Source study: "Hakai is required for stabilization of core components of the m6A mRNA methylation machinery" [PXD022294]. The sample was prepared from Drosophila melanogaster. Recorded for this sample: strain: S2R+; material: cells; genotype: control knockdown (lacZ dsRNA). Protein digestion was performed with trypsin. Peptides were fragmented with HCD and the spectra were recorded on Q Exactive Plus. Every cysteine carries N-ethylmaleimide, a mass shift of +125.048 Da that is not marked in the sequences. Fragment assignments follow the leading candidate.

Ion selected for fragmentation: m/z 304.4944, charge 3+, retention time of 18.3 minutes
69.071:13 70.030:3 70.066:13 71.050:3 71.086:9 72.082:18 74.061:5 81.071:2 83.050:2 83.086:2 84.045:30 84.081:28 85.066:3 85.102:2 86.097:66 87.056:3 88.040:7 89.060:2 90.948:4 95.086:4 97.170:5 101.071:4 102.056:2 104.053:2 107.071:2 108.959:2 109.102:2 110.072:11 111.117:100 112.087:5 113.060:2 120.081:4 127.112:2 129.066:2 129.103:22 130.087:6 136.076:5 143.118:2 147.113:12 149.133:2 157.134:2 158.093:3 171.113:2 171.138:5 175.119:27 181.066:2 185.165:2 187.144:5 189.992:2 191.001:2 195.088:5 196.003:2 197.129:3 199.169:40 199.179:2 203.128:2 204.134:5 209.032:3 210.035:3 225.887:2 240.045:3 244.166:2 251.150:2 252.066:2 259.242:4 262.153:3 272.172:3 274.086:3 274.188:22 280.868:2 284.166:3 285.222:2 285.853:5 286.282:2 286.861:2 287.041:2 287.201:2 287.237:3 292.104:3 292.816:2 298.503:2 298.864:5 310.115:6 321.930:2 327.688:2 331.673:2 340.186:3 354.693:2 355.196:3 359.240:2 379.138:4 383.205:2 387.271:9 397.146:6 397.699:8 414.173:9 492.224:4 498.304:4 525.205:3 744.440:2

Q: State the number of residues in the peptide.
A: 8 residues in total.

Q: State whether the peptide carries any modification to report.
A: No, nothing to report.

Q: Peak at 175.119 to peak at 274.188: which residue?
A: Observed difference: 99.069. Matching residue: valine (V). Residue mass: 99.068.

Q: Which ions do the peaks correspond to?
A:
- V immonium, 72.082
- Q-NH3 immonium, 84.045
- L/I immonium, 86.097
- D immonium, 88.040
- Q immonium, 101.071
- H immonium, 110.072
- R-NH3 immonium, 112.087
- y1-NH3, 158.093
- y1, 175.119
- b2, 195.088
- y2, 274.188
- b3-H2O, 292.104
- b3, 310.115
- b4-H2O, 379.138
- y3, 387.271
- b4, 397.146
- y4-NH3, 498.304
- b5, 525.205

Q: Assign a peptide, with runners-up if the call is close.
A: HGDSQLVR
Match confidence: high, 99%

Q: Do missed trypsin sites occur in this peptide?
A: No, none.

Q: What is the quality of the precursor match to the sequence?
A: The deviation from the calculated m/z of 304.4946 is -0.8 ppm.

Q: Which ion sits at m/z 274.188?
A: mz=274.188; ion=y2; description=the last 2 residues (VR), charge 1+

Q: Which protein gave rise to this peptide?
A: DNA damage-binding protein 1 (pic, Q9XYZ5), residues 327 to 334.